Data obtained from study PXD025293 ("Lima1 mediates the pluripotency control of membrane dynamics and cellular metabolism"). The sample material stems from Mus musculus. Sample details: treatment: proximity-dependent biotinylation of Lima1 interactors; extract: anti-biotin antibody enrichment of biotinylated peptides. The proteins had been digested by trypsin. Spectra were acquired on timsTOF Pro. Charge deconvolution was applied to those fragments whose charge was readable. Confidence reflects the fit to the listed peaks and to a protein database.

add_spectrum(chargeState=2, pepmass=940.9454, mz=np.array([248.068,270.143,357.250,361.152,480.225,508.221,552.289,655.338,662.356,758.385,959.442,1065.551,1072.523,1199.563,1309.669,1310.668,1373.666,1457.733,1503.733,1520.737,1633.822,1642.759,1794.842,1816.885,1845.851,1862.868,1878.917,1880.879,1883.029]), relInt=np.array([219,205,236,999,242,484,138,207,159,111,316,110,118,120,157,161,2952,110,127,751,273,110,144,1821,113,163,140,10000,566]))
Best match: SC(+57.02)LFPFGLHC(+57.02)TGM(+15.99)PIK - probable
Formula: C84H129N21O22S3 | Monoisotopic mass: 1879.8783 Da | Mass error: -1.1 ppm | Explained intensity: 82% | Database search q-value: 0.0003 | Species: Mus musculus | Precursor neutral mass: 1879.876 Da
Peak annotations:
357.25: y_3
662.36: y_6
959.44: y_8
480.23: y_8^2+
1072.52: y_9
1373.67: y_12
1520.74: y_13
1633.82: y_14
248.07: b_2
361.15: b_3
508.22: b_4
758.39: y_7-CH4SO
1065.55: y_10-CH4SO
1309.67: y_12-CH4SO
1880.88: precursor
552.29: PFGLH internal
1310.67: y_12-CH4SO isotope